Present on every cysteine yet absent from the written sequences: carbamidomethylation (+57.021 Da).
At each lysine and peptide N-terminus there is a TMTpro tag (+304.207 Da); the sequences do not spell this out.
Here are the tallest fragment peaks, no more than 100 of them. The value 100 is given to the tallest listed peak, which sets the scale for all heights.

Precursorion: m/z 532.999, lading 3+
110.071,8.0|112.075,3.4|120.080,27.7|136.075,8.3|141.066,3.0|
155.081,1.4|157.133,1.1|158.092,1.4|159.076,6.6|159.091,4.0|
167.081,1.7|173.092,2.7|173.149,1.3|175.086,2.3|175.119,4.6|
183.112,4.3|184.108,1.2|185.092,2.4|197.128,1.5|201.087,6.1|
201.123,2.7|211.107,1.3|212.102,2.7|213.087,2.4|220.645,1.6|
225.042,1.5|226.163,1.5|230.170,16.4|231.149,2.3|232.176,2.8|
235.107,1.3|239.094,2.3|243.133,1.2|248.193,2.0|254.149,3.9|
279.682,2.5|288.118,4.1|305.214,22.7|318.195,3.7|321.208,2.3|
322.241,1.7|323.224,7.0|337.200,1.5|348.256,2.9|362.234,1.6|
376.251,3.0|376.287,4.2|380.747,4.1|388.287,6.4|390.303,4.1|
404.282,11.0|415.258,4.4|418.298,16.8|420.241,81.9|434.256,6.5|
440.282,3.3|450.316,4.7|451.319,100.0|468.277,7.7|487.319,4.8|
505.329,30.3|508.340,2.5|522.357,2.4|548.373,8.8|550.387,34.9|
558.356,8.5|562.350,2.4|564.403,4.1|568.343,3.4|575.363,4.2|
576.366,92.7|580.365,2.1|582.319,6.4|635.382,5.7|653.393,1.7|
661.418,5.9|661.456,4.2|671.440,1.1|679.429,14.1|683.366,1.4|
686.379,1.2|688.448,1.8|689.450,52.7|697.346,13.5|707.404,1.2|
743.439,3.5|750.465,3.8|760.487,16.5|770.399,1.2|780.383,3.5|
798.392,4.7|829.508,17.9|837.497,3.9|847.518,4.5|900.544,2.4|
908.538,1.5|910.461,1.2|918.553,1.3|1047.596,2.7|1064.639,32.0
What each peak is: 451.319 y1 +K; 226.163 y1 2+; 550.387 y2 +V; 679.429 y3 +E; 750.465 y4 +A; 837.497 y5 +S; 908.538 y6 +A; 418.298 b1 +I; 505.329 b2 +S; 576.366 b3 +A; 689.450 b4 +I; 760.487 b5 +A; 847.518 b6 +S; 918.553 b7 +A; 1047.596 b8 +E; 661.418 y3-H2O; 487.319 b2-H2O; 558.356 b3-H2O; 671.440 b4-H2O; 829.508 b6-H2O; 900.544 b7-H2O; 390.303 a1; 548.373 a3; 661.456 a4; 141.066 int SA-H2O; 159.076 int SA; 173.092 int AE-CO; 201.087 int AE; 288.118 int SAE; 305.214 whole tag
Possible peptides: {"ISAIASAEVK": "99%"}
Chemical formula: C59[13C]14H127N13[15N]4O21 | Calculated mass: 1595.9744 Da | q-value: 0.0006 | Precursor neutral mass: 1595.975 Da | Order taken from the database: none

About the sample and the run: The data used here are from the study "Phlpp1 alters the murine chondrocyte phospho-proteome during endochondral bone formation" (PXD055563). Sample from Mus musculus. The sample: material: chondrocytes; extract: total protein (unenriched); fraction: 11. Digest: trypsin. MS/MS acquired on Orbitrap Fusion Lumos.